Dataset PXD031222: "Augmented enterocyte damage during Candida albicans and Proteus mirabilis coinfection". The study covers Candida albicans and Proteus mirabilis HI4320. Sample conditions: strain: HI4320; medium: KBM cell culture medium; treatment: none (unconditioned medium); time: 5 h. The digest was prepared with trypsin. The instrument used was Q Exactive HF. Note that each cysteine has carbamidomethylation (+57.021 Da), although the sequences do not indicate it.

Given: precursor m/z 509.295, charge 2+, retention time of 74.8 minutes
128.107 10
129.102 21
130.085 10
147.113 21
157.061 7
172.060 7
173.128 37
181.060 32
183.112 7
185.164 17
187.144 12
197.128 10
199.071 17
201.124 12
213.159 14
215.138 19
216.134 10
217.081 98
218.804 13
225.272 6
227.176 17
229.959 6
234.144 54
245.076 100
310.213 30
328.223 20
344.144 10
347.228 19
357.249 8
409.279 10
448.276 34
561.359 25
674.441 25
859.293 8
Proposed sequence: DEVILTLSK, firm, 99%
PTMs: none | Chemical formula: C45H80N10O16 | Calculated monoisotopic mass: 1016.5754 Da | Share of listed intensity explained: 83% | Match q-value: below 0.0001 | Protein's organism: Proteus mirabilis | Neutral mass: 1016.575 Da
Fragment matches:
128.107 10 unknown
129.102 21 y(1)-H2O+
130.085 10 y(1)-NH3+
147.113 21 y(1)+
157.061 7 unknown
172.060 7 unknown
173.128 37 LS-CO internal
181.060 32 unknown
183.112 7 LS-H2O internal
185.164 17 VI-CO internal
187.144 12 LT-CO internal
197.128 10 LT-H2O internal
199.071 17 unknown
201.124 12 LS internal
213.159 14 VI internal
215.138 19 LT internal
216.134 10 y(2)-H2O+
217.081 98 a(2)+
218.804 13 unknown
225.272 6 unknown
227.176 17 IL internal
229.959 6 unknown
234.144 54 y(2)+
245.076 100 b(2)+
310.213 30 ILT-H2O internal
328.223 20 ILT internal
344.144 10 b(3)+
347.228 19 y(3)+
357.249 8 unknown
409.279 10 unknown
448.276 34 y(4)+
561.359 25 y(5)+
674.441 25 y(6)+
859.293 8 unknown